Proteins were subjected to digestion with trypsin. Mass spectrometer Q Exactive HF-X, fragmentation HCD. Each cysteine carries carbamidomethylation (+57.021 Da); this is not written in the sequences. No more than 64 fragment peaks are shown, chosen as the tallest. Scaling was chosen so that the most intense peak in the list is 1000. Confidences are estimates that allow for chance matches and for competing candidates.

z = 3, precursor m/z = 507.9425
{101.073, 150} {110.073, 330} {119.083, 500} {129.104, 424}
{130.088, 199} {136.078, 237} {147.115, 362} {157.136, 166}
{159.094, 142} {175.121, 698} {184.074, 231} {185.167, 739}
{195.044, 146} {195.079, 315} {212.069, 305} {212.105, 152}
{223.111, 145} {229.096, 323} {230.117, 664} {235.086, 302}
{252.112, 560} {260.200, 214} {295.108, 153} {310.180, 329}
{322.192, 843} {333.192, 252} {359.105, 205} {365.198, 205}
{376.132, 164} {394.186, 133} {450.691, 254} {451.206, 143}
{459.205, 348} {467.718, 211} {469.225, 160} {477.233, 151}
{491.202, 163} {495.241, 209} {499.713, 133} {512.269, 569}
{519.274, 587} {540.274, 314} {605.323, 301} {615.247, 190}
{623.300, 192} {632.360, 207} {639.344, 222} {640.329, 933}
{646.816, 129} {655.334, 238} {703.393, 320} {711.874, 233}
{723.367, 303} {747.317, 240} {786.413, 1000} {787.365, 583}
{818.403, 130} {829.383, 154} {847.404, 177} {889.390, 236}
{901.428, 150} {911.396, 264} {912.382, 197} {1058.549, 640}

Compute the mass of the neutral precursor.
In daltons, 1520.806, from (m/z − 1.00728) × 3.

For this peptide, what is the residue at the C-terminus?
K, that is, lysine.

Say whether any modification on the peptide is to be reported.
No, none.

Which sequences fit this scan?
VINHPEQVTDELK (secure)

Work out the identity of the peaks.
147.12 -> y1, 260.20 -> y2, 605.32 -> y5, 1058.55 -> y9, 655.33 -> y11²⁺, 711.87 -> y12²⁺, 129.10 -> y1-H2O, 130.09 -> y1-NH3, 646.82 -> y11-NH3²⁺, 310.18 -> b3-NH3, 623.30 -> b11-NH3²⁺, 185.17 -> a2, 365.20 -> int. INH, 101.07 -> Q immonium, 110.07 -> H immonium

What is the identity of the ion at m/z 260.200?
That's y2 at m/z 260.200, in other words the last 2 residues (LK), charge 1+.